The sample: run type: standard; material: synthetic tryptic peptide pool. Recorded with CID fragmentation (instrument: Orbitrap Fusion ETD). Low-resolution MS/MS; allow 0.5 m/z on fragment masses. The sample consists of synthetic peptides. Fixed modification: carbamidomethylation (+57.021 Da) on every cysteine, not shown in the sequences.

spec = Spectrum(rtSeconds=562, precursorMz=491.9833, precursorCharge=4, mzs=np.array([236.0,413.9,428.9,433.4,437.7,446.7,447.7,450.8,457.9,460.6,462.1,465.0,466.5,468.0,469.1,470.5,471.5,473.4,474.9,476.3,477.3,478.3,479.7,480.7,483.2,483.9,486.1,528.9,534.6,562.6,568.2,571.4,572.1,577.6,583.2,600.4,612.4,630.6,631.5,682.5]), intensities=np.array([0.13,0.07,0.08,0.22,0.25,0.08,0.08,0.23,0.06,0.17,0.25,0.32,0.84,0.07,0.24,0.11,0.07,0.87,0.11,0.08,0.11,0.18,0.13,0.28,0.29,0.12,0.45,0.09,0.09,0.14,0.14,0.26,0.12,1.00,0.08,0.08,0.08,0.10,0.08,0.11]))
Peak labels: y2 +CG (236.0), y4 +TQ (465.0), y12^2 (682.5), b15^3 (577.6), b9-H2O^2 (476.3), y14^3 or b14^3 (534.6)
Peptide candidates:
1. HLLTHGGPRPHHCTQCG	more likely than not
Observed mass: 1963.904 Da